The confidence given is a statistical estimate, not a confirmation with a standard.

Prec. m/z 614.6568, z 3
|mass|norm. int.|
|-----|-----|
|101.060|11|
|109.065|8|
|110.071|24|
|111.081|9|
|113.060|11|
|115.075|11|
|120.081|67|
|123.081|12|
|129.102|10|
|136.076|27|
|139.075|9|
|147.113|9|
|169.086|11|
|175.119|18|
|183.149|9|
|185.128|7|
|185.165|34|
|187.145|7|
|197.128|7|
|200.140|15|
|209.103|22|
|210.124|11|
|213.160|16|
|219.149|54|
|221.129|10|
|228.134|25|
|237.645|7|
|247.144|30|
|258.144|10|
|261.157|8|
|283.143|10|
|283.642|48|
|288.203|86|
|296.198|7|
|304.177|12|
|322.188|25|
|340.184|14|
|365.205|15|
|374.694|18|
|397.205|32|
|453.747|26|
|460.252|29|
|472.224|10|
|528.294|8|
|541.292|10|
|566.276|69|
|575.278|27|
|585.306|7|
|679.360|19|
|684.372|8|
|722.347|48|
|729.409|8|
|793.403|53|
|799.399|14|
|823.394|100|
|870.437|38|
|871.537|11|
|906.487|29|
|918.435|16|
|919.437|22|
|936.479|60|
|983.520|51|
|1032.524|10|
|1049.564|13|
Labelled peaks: 110.071 = H immonium; 120.081 = F immonium; 175.119 = y1; 185.128 = AL internal; 200.140 = IN-CO internal; 209.103 = b2; 210.124 = b4++; 228.134 = IN internal; 283.642 = b5++; 288.203 = y2; 304.177 = b3-H2O; 322.188 = b3; 340.184 = b6++; 397.205 = b7++; 453.747 = b8++; 460.252 = y4; 472.224 = PM(+15.99)IN internal; 566.276 = b5; 575.278 = y5; 585.306 = PM(+15.99)INI internal; 679.360 = b6; 722.347 = y6; 729.409 = b7-CH4SO; 793.403 = b7; 823.394 = y7; 906.487 = b8; 936.479 = y8; 1049.564 = y9
Leading candidate: HALPM(+15.99)INILTFDGDIR, very high
Calculated monoisotopic mass: 1840.9506 Da; Error: -1.1 ppm; Matched intensity: 62%; Bonds covered: 13 of 15; Stretches of unproven order: H1-A2, G13-D14

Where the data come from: Proteolytic enzyme: trypsin. The instrument was Orbitrap Exploris 480, and the fragmentation method was HCD.